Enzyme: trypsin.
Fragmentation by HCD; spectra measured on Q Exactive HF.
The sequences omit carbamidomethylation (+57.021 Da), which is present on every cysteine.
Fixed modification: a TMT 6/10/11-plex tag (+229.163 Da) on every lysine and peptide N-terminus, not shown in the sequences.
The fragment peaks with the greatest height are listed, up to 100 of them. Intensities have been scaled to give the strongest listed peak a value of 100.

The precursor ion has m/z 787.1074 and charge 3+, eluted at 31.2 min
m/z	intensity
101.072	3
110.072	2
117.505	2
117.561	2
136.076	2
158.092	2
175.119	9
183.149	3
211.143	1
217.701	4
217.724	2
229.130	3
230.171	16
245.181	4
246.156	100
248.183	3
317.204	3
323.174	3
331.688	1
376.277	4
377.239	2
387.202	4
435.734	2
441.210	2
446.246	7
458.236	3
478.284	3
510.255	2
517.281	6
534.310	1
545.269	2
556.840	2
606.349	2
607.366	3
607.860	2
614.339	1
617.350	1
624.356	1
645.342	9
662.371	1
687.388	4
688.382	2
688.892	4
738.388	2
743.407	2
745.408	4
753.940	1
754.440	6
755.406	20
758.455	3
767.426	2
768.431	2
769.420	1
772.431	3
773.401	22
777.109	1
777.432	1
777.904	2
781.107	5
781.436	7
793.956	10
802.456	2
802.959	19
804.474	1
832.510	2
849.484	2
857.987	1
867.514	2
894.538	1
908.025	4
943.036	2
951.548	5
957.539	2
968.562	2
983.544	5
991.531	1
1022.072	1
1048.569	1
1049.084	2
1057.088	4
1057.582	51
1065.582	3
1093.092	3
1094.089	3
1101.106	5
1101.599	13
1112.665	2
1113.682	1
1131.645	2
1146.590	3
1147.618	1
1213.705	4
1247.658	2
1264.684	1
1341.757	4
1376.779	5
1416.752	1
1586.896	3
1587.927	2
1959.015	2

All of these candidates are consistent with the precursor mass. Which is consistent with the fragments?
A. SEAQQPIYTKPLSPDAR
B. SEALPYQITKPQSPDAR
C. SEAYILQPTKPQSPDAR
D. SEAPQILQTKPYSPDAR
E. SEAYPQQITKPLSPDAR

Selected: A, SEAQQPIYTKPLSPDAR.

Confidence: 0.99
What each peak is:
  175.119 y1
  246.156 y2
  458.236 y4
  545.269 y5
  755.406 y7
  1112.665 y8
  556.840 y8²⁺
  1213.705 y9
  607.366 y9²⁺
  1376.779 y10
  688.892 y10²⁺
  1586.896 y12
  793.956 y12²⁺
  857.987 y13²⁺
  957.539 y15²⁺
  1022.072 y16²⁺
  317.204 b1
  446.246 b2
  517.281 b3
  645.342 b4
  773.401 b5
  983.544 b7
  1146.590 b8
  1247.658 b9
  802.959 b10²⁺
  908.025 b12²⁺
  951.548 b13²⁺
  1057.582 b15²⁺
  1093.092 b16²⁺
  158.092 y1-NH3
  229.130 y2-NH3
  441.210 y4-NH3
  738.388 y7-NH3
  849.484 y13-NH3²⁺
  943.036 b13-NH3²⁺
  1048.569 b15-H2O²⁺
  1049.084 b15-NH3²⁺
  617.350 a4
  745.408 a5
  781.107 precursor-H2O³⁺
  781.436 precursor-NH3³⁺
  183.149 internal PI-CO
  211.143 internal PI
  510.255 internal PLSPD
  832.510 internal PIYTK
  101.072 imm Q
  136.076 imm Y
  230.171 whole tag